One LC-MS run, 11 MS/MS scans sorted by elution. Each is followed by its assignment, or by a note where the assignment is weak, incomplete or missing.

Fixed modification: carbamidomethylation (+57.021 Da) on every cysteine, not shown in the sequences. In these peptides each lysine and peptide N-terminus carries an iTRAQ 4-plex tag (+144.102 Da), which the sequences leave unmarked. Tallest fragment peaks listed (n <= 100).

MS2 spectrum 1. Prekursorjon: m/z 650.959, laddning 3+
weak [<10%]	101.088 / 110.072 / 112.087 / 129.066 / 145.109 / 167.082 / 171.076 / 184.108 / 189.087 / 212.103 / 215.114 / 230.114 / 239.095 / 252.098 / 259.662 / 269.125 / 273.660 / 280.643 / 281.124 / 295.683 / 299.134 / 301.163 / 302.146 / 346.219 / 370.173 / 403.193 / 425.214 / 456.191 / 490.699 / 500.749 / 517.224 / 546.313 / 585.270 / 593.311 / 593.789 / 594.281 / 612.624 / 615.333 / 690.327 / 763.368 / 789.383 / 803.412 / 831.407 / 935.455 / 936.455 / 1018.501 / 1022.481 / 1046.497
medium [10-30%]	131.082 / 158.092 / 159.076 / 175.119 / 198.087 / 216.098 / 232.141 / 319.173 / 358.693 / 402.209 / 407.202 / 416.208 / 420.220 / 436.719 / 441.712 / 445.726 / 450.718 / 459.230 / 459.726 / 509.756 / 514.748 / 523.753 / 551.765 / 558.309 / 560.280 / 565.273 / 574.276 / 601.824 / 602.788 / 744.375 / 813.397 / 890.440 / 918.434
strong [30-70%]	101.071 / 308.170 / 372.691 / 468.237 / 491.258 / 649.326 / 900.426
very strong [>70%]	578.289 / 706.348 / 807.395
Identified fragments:
101.071 imm Q
112.087 imm R-NH3
129.066 internal GA
131.082 internal TG-CO
145.109 cleaved tag
158.092 y1-NH3+
159.076 internal TG
171.076 internal TS-H2O
175.119 y1+
189.087 internal TS
198.087 internal SQ-H2O
212.103 internal QT-H2O
215.114 y2-NH3+
216.098 internal SQ
230.114 internal QT
232.141 b1+
273.660 b4++
280.643 y6-H2O++
301.163 y3-H2O+
302.146 y3-NH3+
308.170 b5-H3PO4++
319.173 y3+
372.691 b6-H3PO4++
402.209 y4-H2O+
403.193 y4-NH3+
416.208 b7-H3PO4++
420.220 y4+
456.191 b7-H2O++
459.230 y10-H2O++
459.726 b8-H3PO4++
491.258 y5+
523.753 b9-H3PO4++
546.313 b4+
560.280 y6-H2O+
574.276 b10-H3PO4++
578.289 y6+
602.788 b11-H3PO4++
615.333 b5-H3PO4+
649.326 y7+
706.348 y8+
744.375 b6-H3PO4+
789.383 y9-H2O+
807.395 y9+
831.407 b7-H3PO4+
918.434 b8-H3PO4+
935.455 y10+
936.455 y10+ isotope
1022.481 y11+
1046.497 b9-H3PO4+
Assignment: SRTGS(ph)ESSQTGASATSGR
Conf.: 0.98
Alternatives: nothing close

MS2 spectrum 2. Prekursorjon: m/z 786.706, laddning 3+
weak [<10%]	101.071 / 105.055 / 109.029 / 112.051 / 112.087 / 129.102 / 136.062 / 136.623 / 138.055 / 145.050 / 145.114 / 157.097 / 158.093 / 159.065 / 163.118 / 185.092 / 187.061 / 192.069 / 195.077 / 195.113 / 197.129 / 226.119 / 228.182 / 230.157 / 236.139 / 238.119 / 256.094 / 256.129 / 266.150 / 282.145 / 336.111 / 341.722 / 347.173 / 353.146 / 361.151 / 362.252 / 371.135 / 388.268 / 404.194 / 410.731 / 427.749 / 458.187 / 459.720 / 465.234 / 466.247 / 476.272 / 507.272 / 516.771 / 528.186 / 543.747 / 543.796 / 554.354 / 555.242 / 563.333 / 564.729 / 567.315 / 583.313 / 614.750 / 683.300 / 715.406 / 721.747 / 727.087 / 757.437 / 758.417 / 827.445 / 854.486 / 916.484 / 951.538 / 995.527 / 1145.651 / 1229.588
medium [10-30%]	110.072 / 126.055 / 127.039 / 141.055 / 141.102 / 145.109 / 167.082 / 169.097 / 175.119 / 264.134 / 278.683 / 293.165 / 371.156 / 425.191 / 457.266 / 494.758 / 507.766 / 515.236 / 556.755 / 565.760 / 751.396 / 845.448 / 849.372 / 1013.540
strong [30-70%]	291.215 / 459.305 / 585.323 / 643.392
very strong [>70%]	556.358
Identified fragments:
101.071 imm Q
112.087 imm R-NH3
141.102 internal PA-CO
145.109 cleaved tag
157.097 internal SP-CO
167.082 internal SP-H2O
169.097 internal PA
185.092 internal SP
195.113 internal PP
197.129 internal VP
226.119 internal QP
230.157 y3++
238.119 internal PAS-H2O
256.129 internal PAS
264.134 internal SPP-H2O
266.150 internal PPA
278.683 y4++
282.145 internal SPP
291.215 y1+
293.165 b4-H3PO4++
362.252 y2+
371.156 internal PASD
425.191 b6-H3PO4++
457.266 b3-H3PO4+
458.187 internal PASDS
459.305 y3+
507.272 y9++
555.242 b3+
556.358 y4+
567.315 internal PTTVPA
585.323 b4-H3PO4+
614.750 b9-H2O++
643.392 y5+
683.300 b4+
758.417 y6+
827.445 y7-H2O+
845.448 y7+
849.372 b6-H3PO4+
916.484 y8+
995.527 y9-H2O+
1013.540 y9+
Assignment: RSS(ph)QPS(ph)PTTVPASDSPPAK
Conf.: 0.50
Alternatives: RS(ph)SQPS(ph)PTTVPASDSPPAK, probability 0.45
The peaks do not settle the modification site.

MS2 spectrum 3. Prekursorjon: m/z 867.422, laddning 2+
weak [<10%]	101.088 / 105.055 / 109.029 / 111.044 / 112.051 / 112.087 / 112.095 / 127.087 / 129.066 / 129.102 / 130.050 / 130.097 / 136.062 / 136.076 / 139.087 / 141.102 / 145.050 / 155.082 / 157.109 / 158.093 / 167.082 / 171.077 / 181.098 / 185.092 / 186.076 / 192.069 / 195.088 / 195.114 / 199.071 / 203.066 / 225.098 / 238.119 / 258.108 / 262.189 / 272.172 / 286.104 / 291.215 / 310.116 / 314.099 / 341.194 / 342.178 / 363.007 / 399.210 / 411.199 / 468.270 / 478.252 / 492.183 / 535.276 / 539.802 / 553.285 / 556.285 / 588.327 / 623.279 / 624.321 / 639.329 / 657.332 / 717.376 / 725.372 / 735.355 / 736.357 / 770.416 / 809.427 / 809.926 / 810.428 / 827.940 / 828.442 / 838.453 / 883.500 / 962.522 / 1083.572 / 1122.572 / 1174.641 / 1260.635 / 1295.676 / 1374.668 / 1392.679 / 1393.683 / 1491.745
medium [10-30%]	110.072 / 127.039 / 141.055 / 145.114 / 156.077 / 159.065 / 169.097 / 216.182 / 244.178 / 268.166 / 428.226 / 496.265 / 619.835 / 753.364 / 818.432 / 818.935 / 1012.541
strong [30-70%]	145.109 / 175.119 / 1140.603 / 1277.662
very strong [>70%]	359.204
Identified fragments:
110.072 imm H
112.087 imm R-NH3
129.066 internal GA
145.109 cleaved tag
157.109 y1-H2O+
158.093 y1-NH3+
167.082 internal SP-H2O
175.119 y1+
185.092 internal SP
195.088 internal HG
216.182 a1+
244.178 b1+
258.108 internal GAE
310.116 internal DHG
341.194 b2-H2O+
359.204 b2+
428.226 y4-H3PO4+
468.270 a3+
478.252 b3-H2O+
496.265 b3+
535.276 b4-H2O+
553.285 b4+
556.285 y5-H3PO4+
624.321 b5+
639.329 b11-H2O++
657.332 y6-H3PO4+
725.372 a6+
735.355 b6-H2O+
753.364 b6+
770.416 y7-H3PO4+
818.432 p-H3PO4++
883.500 y8-H3PO4+
1012.541 y9-H3PO4+
1083.572 y10-H3PO4+
1140.603 y11-H3PO4+
1277.662 b11-H2O+
1295.676 b11+
1392.679 y13-H3PO4+
1393.683 y13-H3PO4+ isotope
Assignment: VDHGAEIITQSPS(ph)R
Conf.: 0.80
Alternatives: VDHGAEIITQS(ph)PSR, probability 0.15
The peaks do not settle the modification site.

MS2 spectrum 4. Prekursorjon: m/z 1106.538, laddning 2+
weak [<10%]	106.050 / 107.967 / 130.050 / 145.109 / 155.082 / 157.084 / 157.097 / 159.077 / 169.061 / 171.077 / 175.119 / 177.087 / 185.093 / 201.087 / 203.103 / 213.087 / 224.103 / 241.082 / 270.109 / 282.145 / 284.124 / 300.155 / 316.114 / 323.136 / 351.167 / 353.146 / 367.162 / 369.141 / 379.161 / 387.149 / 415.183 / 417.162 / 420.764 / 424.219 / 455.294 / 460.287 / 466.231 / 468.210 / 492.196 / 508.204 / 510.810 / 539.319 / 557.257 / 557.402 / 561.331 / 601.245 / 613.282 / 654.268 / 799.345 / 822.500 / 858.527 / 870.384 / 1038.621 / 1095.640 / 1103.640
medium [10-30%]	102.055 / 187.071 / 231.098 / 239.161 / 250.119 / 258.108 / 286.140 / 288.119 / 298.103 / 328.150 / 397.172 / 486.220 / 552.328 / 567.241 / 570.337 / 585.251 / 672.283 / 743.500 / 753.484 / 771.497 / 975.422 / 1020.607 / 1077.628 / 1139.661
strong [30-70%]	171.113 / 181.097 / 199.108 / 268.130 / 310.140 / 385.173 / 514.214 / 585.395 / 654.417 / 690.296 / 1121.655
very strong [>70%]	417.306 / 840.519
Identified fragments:
102.055 imm E
106.050 y1+
145.109 cleaved tag
159.077 y2-H2O+
177.087 y2+
258.108 internal GEA
268.130 internal SPT-H2O
286.140 internal SPT
288.119 y3-H2O+
298.103 internal EGE-H2O
310.140 internal PTE-H2O
316.114 internal EGE
328.150 internal PTE
385.173 internal PTEG
387.149 internal EGEA
415.183 internal SPTE
417.162 internal TEGE
417.306 b1+
492.196 y5+
514.214 internal PTEGE
557.402 a3+
570.337 b9-H3PO4++
585.251 internal PTEGEA
585.395 b3+
613.282 internal PTSPTE
654.417 b4-H2O+
672.283 y7-H2O+
690.296 y7+
743.500 a5+
753.484 b5-H2O+
771.497 b5+
840.519 b6-H2O+
858.527 b6+
975.422 y10+
1038.621 b8-H2O+
1139.661 b9-H3PO4+
Assignment: KPASVSPTT(ph)PTSPTEGEAS
Conf.: 0.45
Alternatives: KPASVS(ph)PTTPTSPTEGEAS, probability 0.40; KPASVSPT(ph)TPTSPTEGEAS, probability 0.15
The peaks do not settle the modification site.

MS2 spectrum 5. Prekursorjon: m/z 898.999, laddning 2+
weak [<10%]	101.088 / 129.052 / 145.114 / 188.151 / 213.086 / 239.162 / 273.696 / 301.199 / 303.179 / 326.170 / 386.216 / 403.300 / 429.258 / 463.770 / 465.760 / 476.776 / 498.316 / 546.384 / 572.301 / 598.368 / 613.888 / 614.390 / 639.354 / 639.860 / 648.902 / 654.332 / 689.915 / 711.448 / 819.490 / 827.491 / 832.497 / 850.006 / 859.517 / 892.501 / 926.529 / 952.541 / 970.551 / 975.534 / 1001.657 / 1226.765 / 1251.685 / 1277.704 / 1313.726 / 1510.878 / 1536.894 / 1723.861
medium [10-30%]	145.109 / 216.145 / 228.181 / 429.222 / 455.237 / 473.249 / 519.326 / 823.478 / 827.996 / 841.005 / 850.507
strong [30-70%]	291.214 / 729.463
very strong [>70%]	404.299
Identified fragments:
145.109 cleaved tag
188.151 a1+
216.145 b1+
291.214 y1+
303.179 b2+
326.170 internal PLD
386.216 b3-H2O+
404.299 y2+
473.249 b4-H3PO4+
498.316 internal PQK
519.326 y3+
598.368 internal KPLD
613.888 y8++
614.390 y8++ isotope
711.448 y5-H2O+
729.463 y5+
823.478 internal PQKPLD
850.006 p-H3PO4++
970.551 b7-H3PO4+
1001.657 y6+
1226.765 y8+
Assignment: ASTS(ph)PQKPLDLK
Conf.: 0.85
Alternatives: AST(ph)SPQKPLDLK, probability 0.15
The peaks do not settle the modification site.

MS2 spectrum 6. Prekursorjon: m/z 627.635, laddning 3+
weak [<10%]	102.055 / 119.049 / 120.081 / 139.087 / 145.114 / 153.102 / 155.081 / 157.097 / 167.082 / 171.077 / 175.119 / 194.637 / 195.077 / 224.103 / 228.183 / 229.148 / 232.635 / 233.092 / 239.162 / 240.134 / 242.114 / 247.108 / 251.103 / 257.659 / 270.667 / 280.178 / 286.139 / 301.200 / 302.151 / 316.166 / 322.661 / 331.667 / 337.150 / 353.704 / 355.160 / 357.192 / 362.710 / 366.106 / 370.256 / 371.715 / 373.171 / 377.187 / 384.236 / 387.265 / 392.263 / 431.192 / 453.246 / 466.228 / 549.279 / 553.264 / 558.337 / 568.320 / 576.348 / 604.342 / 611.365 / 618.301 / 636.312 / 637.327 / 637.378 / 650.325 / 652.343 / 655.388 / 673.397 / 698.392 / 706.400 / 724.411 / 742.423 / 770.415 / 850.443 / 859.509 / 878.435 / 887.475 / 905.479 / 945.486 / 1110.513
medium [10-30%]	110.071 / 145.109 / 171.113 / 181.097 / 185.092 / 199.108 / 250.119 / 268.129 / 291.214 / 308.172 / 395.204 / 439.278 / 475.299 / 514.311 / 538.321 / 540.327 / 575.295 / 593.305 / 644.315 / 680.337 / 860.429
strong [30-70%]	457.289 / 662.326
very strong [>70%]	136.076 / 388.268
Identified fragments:
136.076 imm Y
145.109 cleaved tag
157.097 internal SP-CO
167.082 internal SP-H2O
171.113 internal PT-CO
181.097 internal PT-H2O
185.092 internal SP
194.637 y2++
199.108 internal PT
229.148 y3-H2O++
268.129 internal SPT-H2O
280.178 a1+
286.139 internal SPT
291.214 y1+
308.172 b1+
366.106 internal S(ph)PT
370.256 y2-H2O+
371.715 y6-H3PO4++
373.171 internal SPTS
388.268 y2+
395.204 b2+
453.246 y7-H3PO4++
457.289 y3-H2O+
475.299 y3+
558.337 y4-H2O+
575.295 b4-H2O+
576.348 y4+
593.305 b4+
652.343 a5+
655.388 y5-H2O+
662.326 b5-H2O+
673.397 y5+
680.337 b5+
742.423 y6-H3PO4+
850.443 a7+
860.429 b7-H2O+
878.435 b7+
905.479 y7-H3PO4+
1110.513 b9-H3PO4+
Assignment: YSPTSPTYS(ph)PTSPK
Conf.: 0.98
Alternatives: nothing close

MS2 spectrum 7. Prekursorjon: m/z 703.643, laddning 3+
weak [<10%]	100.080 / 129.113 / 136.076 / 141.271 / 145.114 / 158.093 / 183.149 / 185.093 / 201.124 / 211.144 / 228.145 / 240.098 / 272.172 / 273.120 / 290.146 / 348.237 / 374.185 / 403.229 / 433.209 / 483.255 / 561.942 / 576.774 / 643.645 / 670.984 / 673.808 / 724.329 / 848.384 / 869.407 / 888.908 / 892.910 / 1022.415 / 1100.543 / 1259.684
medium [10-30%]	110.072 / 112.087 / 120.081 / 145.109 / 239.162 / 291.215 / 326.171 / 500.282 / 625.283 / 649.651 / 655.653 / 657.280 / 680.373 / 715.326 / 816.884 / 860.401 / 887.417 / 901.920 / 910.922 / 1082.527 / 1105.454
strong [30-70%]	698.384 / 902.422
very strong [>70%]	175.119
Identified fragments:
112.087 imm R-NH3
120.081 imm F
129.113 imm R
145.109 cleaved tag
158.093 y1-NH3+
175.119 y1+
183.149 internal PL-CO
185.093 internal PS
211.144 internal PL
273.120 y2-NH3+
290.146 y2+
326.171 internal PLD
403.229 y3+
483.255 y4-NH3+
500.282 y4+
657.280 b10-H3PO4++
670.984 p-H3PO4+++
680.373 y6-H2O+
698.384 y6+
816.884 y14-H3PO4++
860.401 y15-H3PO4++
1082.527 y10-H3PO4+
Assignment: M(ox)SCFSRPSMS(ph)PTPLDR
Conf.: 0.65
Alternatives: M(ox)SCFS(ph)RPSMSPTPLDR, probability 0.20; M(ox)S(ph)CFSRPSMSPTPLDR, probability 0.05; M(ox)SCFSRPS(ph)MSPTPLDR, probability 0.05
The peaks do not settle the modification site.

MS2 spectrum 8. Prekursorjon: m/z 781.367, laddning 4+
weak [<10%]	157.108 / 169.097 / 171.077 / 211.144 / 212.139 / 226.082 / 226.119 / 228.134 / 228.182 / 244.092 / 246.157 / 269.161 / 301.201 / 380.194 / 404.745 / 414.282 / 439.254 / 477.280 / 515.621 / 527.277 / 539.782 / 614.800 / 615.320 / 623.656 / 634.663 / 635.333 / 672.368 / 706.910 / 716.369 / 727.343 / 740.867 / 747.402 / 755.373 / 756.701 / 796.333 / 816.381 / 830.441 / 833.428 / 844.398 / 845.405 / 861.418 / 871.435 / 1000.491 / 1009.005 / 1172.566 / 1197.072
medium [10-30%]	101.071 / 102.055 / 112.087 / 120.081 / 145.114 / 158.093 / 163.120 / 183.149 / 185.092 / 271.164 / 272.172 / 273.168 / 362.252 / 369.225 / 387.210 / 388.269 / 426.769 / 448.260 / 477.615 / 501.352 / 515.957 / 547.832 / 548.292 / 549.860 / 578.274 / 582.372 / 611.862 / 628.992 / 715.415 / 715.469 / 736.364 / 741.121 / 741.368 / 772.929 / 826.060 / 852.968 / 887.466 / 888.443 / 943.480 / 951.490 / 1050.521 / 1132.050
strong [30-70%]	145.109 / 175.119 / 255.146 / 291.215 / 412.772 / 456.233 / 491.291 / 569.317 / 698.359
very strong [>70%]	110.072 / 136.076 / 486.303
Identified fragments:
101.071 imm Q
102.055 imm E
112.087 imm R-NH3
136.076 imm Y
145.109 cleaved tag
157.108 y1-H2O+
158.093 y1-NH3+
175.119 y1+
255.146 y2-NH3+
272.172 y2+
273.168 b1+
387.210 b2+
456.233 b3-H3PO4+
477.280 y11+++
486.303 y4+
515.621 y12+++
569.317 b4-H3PO4+
634.663 y15+++
672.368 y6+
698.359 b5-H3PO4+
706.910 y11-NH3++
715.415 y11++
772.929 y12++
796.333 b5+
830.441 y13++
861.418 b6-H3PO4+
887.466 y14++
888.443 y8+
951.490 y15++
1000.491 y16-NH3++
1009.005 y16++
Assignment: QNS(ph)LEYM(ox)DQNDDRLKSEADTLPR
Conf.: 0.99
Alternatives: nothing close

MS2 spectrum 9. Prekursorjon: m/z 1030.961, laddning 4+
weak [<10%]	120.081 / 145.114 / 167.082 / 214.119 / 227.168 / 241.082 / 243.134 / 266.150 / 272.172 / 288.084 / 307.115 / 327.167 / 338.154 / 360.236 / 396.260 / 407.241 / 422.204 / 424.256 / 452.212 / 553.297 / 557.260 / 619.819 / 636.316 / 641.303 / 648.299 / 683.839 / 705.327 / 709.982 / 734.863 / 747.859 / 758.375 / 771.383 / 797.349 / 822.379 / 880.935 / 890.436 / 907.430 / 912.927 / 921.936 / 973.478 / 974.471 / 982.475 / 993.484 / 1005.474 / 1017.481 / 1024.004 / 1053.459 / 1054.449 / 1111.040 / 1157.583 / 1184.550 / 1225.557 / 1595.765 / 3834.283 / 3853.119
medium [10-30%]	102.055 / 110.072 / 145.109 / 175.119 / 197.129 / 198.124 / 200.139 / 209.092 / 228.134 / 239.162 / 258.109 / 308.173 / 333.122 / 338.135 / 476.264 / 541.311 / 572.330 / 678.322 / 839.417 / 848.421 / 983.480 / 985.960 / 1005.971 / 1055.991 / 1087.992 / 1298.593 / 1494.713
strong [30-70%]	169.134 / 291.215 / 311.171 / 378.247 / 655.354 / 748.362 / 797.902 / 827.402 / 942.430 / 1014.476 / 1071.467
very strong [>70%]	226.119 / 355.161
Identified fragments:
102.055 imm E
145.109 cleaved tag
169.134 internal PV-CO
197.129 internal PV
198.124 internal PQ-CO
200.139 internal NI-CO
214.119 internal VN
226.119 internal PQ
228.134 internal NI
243.134 internal IE
258.109 internal QE
288.084 internal DGD
291.215 y1+
308.173 b1+
311.171 internal PVN
333.122 internal M(ox)QG
355.161 internal PQE
360.236 y2-H2O+
378.247 y2+
407.241 b2+
424.256 internal PVNI
452.212 internal PQEP
476.264 b3-H3PO4+
541.311 y3+
553.297 internal PVNIE
655.354 y4+
678.322 b5-H3PO4+
683.839 b10-H3PO4++
747.859 y12++
748.362 b11-H3PO4++
797.349 b11++
797.902 b12-H3PO4++
827.402 y6+
848.421 b13-H3PO4++
921.936 b14-H3PO4++
942.430 y7+
985.960 b15-H3PO4++
1014.476 b16-H3PO4++
1053.459 y8-H2O+
1054.449 y8-NH3+
1071.467 y8+
1087.992 b17-H3PO4++
1184.550 y9+
1298.593 y10+
1494.713 y12+
Assignment: YVS(ph)SDGTEKEEVTM(ox)QGM(ox)PQEPVNIEDGDNYSK
Conf.: 0.75
Alternatives: YVSS(ph)DGTEKEEVTM(ox)QGM(ox)PQEPVNIEDGDNYSK, probability 0.20
The peaks do not settle the modification site.

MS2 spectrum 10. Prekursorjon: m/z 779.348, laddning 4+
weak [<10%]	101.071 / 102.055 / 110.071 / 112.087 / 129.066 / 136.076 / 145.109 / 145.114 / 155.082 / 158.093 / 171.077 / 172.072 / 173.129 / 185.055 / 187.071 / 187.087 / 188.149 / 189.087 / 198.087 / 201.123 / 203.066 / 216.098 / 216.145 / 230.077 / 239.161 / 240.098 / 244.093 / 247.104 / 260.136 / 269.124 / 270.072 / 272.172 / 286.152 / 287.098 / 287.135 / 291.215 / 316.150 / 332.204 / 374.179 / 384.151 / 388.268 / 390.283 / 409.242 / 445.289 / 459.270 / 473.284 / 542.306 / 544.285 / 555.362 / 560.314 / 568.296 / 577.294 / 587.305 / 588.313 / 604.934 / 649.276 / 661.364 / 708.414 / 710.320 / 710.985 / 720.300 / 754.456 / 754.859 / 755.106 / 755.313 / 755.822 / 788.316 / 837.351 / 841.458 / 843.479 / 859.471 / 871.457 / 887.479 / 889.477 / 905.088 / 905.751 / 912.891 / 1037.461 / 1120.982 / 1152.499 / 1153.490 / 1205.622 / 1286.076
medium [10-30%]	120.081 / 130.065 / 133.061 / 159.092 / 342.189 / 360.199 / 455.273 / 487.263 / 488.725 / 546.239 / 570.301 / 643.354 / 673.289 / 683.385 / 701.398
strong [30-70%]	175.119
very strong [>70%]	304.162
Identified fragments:
102.055 imm E
112.087 imm R-NH3
120.081 imm F
136.076 imm Y
145.109 cleaved tag
158.093 y1-NH3+
171.077 internal ST-H2O
172.072 internal GN
173.129 internal SI-CO
175.119 y1+
185.055 internal SD-H2O
188.149 a1+
189.087 internal ST
201.123 internal SI
203.066 internal SD
216.145 b1+
286.152 y2-H2O+
287.098 internal DGN
287.135 y2-NH3+
304.162 y2+
332.204 a3+
342.189 b3-H2O+
360.199 b3+
445.289 a4+
455.273 b4-H2O+
473.284 b4+
488.725 y8++
542.306 b5-H2O+
546.239 y9++
560.314 b5+
643.354 b6-H2O+
649.276 y5+
661.364 b6+
754.859 p-H3PO4++++
755.106 p-H3PO4++++ isotope
871.457 b8-H2O+
889.477 b8+
Assignment: AGSISTLDS(ph)LDFARYSDDGNRETDER
Conf.: 0.50
Alternatives: AGSISTLDSLDFARY(ph)SDDGNRETDER, probability 0.25; AGSISTLDSLDFARYS(ph)DDGNRETDER, probability 0.10
The peaks do not settle the modification site.
Apparently also in the isolation window: DNLTLWTSDQQDDDGGEGNN/3 at m/z 780.00, with y1+ 133.061, y2+ 247.104, b2+ 374.179, b3+ 487.263, b4+ 588.313, b5+ 701.398, b6+ 887.479

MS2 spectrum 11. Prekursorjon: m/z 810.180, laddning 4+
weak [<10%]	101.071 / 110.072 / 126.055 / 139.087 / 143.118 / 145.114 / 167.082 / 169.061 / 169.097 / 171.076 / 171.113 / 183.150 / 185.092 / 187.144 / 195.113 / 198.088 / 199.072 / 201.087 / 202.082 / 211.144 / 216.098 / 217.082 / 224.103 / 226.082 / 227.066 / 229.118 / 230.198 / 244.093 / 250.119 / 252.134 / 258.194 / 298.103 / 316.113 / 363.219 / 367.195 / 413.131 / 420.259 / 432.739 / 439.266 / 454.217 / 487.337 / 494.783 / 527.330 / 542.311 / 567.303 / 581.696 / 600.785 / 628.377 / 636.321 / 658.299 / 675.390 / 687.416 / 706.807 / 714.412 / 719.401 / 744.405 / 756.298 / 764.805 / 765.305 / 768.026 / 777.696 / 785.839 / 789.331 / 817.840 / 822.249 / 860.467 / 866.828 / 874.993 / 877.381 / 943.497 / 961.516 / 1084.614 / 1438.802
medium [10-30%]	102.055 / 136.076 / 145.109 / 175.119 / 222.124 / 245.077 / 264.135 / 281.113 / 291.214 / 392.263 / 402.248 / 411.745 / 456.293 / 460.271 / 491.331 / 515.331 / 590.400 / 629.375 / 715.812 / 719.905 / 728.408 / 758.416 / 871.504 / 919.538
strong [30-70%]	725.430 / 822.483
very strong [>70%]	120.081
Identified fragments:
102.055 imm E
120.081 imm F
143.118 internal GI-CO
145.109 cleaved tag
167.082 internal SP-H2O
169.097 internal AP
171.113 internal GI
175.119 y1+
183.150 internal IP-CO
185.092 internal SP
195.113 internal PP
198.088 internal NT-H2O
202.082 internal SN
211.144 internal IP
216.098 internal NT
226.082 internal NE-H2O
230.198 a1+
244.093 internal NE
258.194 b1+
363.219 y7++
367.195 internal PPTA
402.248 b3+
411.745 y8++
439.266 y4-NH3+
456.293 y4+
460.271 y9++
487.337 a4+
494.783 y10-H3PO4++
515.331 b4+
527.330 y5+
628.377 y6+
629.375 b5+
719.401 b12-H2O++
719.905 b12-H2O++ isotope
725.430 y7+
728.408 b12++
758.416 b6+
822.483 y8+
871.504 b7+
874.993 b15++
919.538 y9+
Assignment: LSGINEIPRPFSPPVTSNTS(ph)PPPTAPLAR
Conf.: 0.90
Alternatives: nothing close

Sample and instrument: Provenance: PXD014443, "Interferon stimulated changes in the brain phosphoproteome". The sample was obtained from Mus musculus. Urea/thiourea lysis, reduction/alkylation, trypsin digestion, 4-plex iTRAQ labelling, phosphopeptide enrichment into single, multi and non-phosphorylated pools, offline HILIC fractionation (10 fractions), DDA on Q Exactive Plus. Sample details: material: primary astrocytes; extract: singly phosphorylated peptides; fraction: 2. Digest: trypsin.